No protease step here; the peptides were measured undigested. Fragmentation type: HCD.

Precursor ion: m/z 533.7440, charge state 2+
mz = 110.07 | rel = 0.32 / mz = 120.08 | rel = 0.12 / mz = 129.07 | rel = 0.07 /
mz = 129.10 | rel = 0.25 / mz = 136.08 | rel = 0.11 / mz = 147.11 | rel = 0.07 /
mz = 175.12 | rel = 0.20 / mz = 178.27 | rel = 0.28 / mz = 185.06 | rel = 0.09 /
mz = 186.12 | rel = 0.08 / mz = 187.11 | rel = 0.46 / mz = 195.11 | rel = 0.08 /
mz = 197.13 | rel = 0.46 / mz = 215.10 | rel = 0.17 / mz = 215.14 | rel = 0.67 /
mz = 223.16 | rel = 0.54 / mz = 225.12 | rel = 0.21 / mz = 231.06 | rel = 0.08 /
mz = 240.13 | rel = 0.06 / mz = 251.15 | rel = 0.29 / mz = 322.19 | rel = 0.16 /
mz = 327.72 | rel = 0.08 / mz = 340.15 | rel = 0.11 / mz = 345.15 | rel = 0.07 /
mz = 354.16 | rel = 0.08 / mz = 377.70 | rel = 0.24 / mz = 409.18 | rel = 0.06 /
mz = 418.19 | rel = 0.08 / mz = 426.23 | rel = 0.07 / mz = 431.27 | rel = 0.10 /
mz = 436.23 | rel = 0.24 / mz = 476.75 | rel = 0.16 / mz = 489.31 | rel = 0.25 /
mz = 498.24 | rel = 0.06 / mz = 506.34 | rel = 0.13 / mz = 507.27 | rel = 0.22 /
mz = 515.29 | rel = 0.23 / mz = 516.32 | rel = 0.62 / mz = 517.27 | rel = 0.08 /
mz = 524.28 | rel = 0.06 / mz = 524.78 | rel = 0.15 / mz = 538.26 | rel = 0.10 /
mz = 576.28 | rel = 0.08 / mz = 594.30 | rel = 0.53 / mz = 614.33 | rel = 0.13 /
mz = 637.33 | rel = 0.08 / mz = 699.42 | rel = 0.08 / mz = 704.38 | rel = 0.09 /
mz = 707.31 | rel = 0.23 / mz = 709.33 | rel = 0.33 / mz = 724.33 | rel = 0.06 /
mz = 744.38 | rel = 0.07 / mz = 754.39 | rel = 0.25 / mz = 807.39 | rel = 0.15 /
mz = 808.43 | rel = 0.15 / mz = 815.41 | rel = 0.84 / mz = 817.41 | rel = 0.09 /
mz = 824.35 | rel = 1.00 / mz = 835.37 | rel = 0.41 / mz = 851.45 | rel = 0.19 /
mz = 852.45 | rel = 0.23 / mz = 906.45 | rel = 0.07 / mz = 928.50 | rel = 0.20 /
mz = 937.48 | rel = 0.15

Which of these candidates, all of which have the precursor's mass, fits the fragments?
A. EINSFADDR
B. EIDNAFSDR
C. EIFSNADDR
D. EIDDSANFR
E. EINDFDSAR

Candidate D, EIDDSANFR.

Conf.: 0.99
Assigned peaks:
- imm(F), 120.08
- y1+, 175.12
- a2+, 215.14
- b2-H2O+, 225.12
- y2+, 322.19
- b3-H2O+, 340.15
- y3+, 436.23
- y4+, 507.27
- y5+, 594.30
- y6+, 709.33
- y7+, 824.35